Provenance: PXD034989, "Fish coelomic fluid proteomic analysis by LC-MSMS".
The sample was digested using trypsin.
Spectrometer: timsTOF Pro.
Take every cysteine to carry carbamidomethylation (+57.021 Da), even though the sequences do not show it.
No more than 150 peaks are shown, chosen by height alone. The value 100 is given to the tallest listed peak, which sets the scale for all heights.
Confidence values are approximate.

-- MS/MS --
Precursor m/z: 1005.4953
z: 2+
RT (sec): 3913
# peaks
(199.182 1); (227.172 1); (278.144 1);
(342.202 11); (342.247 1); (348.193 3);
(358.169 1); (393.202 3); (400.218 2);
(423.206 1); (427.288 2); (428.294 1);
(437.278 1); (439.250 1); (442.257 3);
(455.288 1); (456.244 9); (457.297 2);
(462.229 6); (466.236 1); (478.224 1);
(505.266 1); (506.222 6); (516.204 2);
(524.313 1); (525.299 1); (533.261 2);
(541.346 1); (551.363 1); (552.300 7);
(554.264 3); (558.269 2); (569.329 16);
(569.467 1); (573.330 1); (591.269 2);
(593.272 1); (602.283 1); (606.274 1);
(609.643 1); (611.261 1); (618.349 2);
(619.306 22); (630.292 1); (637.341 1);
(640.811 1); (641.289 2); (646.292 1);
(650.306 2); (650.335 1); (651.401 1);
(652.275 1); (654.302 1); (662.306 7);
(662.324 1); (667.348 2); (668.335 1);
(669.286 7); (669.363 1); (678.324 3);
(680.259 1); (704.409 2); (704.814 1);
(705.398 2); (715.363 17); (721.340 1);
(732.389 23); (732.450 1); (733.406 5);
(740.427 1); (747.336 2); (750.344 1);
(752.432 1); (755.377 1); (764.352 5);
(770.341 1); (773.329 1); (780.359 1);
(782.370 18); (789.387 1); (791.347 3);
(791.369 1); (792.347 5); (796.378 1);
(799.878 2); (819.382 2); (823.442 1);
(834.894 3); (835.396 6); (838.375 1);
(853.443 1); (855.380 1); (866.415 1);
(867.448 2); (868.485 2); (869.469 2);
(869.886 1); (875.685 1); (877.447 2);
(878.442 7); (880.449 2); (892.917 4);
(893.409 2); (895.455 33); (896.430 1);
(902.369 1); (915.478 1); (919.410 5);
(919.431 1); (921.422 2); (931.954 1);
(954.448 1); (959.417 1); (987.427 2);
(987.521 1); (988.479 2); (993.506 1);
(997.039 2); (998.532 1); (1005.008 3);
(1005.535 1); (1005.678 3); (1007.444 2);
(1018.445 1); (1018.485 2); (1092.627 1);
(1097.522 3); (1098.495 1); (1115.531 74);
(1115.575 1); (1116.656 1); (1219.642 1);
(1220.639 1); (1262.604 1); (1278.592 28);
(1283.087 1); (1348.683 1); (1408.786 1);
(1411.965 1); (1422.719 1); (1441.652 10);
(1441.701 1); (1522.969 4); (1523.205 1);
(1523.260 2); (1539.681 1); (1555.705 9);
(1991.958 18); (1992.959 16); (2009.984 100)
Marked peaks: [(348.193, "y3"), (462.229, "y4"), (591.269, "y5"), (662.306, "y6"), (791.347, "y7"), (919.410, "y8"), (1018.485, "y9"), (1115.531, "y10"), (558.269, "y10²⁺"), (1278.592, "y11"), (1441.652, "y12"), (721.340, "y12²⁺"), (1555.705, "y13"), (834.894, "y14²⁺"), (227.172, "b2"), (342.202, "b3"), (455.288, "b4"), (569.329, "b5"), (732.389, "b6"), (895.455, "b7"), (1219.642, "b10"), (1348.683, "b11"), (773.329, "y7-H2O"), (902.369, "y8-NH3"), (1097.522, "y10-H2O"), (1098.495, "y10-NH3"), (437.278, "b4-H2O"), (552.300, "b5-NH3"), (715.363, "b6-NH3"), (877.447, "b7-H2O"), (878.442, "b7-NH3"), (199.182, "a2"), (427.288, "a4"), (2009.984, "precursor"), (456.244, "int IDIN"), (506.222, "int DINY"), (554.264, "int INYY"), (428.294, "a4 M+1"), (835.396, "y14²⁺ M+1"), (1220.639, "b10 M+1")]
Match: IIDINYYPVQEAENSNK (99%)
Modifications: none | Molecular formula: C89H136N22O31 | Calculated monoisotopic mass: 2008.9742 Da | Precursor error: +0.9 ppm | Share of listed intensity explained: 64% | Observed mass: 2008.976 Da | Order not shown by the fragments: S15-K17